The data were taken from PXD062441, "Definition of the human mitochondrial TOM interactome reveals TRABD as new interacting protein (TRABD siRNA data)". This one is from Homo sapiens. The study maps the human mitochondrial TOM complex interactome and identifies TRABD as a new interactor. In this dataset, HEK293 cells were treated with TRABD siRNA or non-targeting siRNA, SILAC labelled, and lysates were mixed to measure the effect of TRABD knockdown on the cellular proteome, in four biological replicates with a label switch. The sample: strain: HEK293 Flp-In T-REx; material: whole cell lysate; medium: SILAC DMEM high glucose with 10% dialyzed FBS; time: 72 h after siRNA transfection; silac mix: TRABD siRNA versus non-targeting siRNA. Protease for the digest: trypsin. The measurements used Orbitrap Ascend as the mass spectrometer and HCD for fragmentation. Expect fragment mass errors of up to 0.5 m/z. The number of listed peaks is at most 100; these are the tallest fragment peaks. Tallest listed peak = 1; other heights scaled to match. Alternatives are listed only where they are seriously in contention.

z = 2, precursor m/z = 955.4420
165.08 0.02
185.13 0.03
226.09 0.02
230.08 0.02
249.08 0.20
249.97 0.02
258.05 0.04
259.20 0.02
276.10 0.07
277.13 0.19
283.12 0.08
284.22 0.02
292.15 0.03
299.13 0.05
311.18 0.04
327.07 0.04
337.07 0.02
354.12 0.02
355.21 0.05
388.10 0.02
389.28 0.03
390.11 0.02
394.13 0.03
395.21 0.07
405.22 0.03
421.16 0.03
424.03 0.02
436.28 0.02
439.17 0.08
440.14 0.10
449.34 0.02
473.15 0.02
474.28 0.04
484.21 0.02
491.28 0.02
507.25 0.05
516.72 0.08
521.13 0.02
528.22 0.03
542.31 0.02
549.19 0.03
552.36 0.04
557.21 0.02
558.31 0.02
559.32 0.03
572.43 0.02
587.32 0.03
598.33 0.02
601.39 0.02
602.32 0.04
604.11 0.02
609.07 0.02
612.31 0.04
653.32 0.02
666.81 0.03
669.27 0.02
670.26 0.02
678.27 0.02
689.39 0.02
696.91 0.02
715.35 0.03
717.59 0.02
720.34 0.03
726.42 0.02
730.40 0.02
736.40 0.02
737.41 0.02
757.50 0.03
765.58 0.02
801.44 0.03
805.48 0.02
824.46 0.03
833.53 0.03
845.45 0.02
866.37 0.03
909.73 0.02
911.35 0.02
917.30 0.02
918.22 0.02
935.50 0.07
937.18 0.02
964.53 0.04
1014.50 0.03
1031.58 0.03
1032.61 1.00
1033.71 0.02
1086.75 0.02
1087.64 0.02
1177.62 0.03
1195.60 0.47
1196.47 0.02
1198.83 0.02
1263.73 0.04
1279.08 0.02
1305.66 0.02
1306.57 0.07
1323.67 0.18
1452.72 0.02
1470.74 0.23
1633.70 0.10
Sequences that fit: {"LYYFQYPC(+57.02)YQEGLR(+10.01)": 0.99}
Molecular formula: C84[13C]6H122N16[15N]4O24S
Backbone bonds with an ion: 10 of 13
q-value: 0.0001
Organism: Homo sapiens
Neutral mass: 1908.869 Da
Annotation: y1+ (185.13) | y3+ (355.21) | y4+ (484.21) | y5+ (612.31) | y7+ (935.50) | y8+ (1032.61) | y8++ (516.72) | y9+ (1195.60) | y10+ (1323.67) | y11+ (1470.74) | y12+ (1633.70) | b2+ (277.13) | b3+ (440.14) | b4+ (587.32) | b5+ (715.35) | y8-H2O+ (1014.50) | y9-H2O+ (1177.62) | y10-H2O+ (1305.66) | y10-NH3+ (1306.57) | a2+ (249.08) | a4+ (559.32) | y8+ M+1 (1033.71) | y9+ M+1 (1196.47)